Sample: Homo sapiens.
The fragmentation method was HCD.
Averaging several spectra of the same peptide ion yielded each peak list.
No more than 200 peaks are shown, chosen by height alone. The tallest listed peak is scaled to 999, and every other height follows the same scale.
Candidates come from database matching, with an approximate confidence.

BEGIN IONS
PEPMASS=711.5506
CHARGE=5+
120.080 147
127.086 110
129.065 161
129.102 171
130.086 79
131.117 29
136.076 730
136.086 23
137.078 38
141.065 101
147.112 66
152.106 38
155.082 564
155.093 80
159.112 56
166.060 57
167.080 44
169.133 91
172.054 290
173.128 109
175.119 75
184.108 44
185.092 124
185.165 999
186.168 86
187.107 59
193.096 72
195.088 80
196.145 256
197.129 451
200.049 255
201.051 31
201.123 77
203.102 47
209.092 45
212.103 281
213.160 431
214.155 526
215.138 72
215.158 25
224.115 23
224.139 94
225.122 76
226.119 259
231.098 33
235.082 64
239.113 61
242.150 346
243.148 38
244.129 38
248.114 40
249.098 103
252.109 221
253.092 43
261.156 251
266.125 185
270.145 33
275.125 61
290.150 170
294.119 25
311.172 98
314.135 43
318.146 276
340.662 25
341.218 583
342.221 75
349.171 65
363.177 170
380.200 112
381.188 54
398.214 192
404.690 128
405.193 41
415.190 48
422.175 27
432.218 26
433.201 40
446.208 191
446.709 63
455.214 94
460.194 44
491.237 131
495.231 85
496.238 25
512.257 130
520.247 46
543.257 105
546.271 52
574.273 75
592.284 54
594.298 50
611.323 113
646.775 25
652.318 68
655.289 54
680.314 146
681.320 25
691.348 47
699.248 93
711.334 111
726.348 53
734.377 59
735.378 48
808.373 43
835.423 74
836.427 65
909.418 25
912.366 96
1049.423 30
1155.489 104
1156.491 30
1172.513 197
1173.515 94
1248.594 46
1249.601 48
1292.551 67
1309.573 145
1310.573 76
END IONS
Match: VIQLPGYPQHQTVTTTEITHHGTC(+57.02)QDVNHNK
Confidence: 90%
Mods: carbamidomethylation on C24
Formula: C152H237N47O50S
Monoisotopic mass: 3552.7168 Da
Matched intensity: 45%
Cleavages seen: 10 of 30
Annotation: 147.112 y1, 261.156 y2, 398.214 y3, 512.257 y4, 611.323 y5, 726.348 y6, 1172.513 y10, 1309.573 y11, 655.289 y11++, 213.160 b2, 341.218 b3, 129.102 y1-H2O, 130.086 y1-NH3, 243.148 y2-H2O, 244.129 y2-NH3, 380.200 y3-H2O, 381.188 y3-NH3, 495.231 y4-NH3, 594.298 y5-NH3, 1155.489 y10-NH3, 1292.551 y11-NH3, 646.775 y11-NH3++, 185.165 a2, 318.146 PGY internal, 363.177 PQH internal, 433.201 THHG internal, 446.208 GYPQ internal, 491.237 PQHQ internal, 543.257 PGYPQ internal, 592.284 PQHQT internal, 680.314 PGYPQH internal, 691.348 PQHQTV internal, 136.076 imm Y, 137.078 imm Y 13C, 186.168 a2 13C, 342.221 b3 13C, 496.238 y4-NH3 13C, 681.320 PGYPQH internal 13C, 1156.491 y10-NH3 13C, 1173.515 y10 13C, 1310.573 y11 13C